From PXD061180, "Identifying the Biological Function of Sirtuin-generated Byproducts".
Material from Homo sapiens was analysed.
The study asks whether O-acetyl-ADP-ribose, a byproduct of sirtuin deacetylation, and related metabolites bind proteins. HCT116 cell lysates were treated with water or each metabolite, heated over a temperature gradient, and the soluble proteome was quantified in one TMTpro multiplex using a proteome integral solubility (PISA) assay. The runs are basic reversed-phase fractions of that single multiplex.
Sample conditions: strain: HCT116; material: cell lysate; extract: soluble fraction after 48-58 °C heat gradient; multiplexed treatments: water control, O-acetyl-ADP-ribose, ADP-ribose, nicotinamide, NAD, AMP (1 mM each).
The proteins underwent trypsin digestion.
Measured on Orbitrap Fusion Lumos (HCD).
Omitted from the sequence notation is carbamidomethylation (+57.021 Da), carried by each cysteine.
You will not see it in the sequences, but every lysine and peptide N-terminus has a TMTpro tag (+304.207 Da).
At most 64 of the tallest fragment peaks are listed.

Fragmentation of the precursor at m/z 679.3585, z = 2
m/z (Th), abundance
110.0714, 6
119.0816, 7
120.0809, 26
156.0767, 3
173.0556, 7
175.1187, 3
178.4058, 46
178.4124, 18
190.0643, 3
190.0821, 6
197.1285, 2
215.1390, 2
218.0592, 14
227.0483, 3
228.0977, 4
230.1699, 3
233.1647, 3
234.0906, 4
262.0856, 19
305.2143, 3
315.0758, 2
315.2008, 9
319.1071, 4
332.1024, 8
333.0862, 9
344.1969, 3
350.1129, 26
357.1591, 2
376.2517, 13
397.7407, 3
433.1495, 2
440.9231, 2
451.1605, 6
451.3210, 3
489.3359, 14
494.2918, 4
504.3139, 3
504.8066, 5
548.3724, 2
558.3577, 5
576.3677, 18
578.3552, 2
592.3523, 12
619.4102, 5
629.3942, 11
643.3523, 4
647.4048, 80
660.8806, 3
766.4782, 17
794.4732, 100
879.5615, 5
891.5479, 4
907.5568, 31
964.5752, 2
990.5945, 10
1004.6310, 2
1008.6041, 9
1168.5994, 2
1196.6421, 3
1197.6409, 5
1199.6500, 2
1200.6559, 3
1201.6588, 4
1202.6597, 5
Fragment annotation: y2 (190.0821); y3 (350.1129); y4 (451.1605); b1 (376.2517); b2 (489.3359); b3 (576.3677); b4 (647.4048); b5 (794.4732); b6 (907.5568); b7 (1008.6041); y2-17 (173.0556); y3-18 (332.1024); y3-17 (333.0862); y4-18 (433.1495); b3-18 (558.3577); b4-18 (629.3942); b7-18 (990.5945); a3 (548.3724); a4 (619.4102); a5 (766.4782); a6 (879.5615); internal-CG-28 (190.0643); internal-LT-18 (197.1285); internal-LT (215.1390); internal-CG (218.0592); internal-TC-28 (234.0906); internal-TC (262.0856); internal-TCG (319.1071); immonium F (120.0809); whole tag (305.2143)
Proposed peptide: ALSAFLTCGN [very strong]
Modified residues: only the fixed ones | Chemical formula: C53[13C]7H97N13[15N]2O18S | Error: -0.6 ppm | Backbone bonds with an ion: 8 of 9 | Observed mass: 1356.702 Da | Specificity: one end was not made by the enzyme | Stretches of unproven order: G9-N10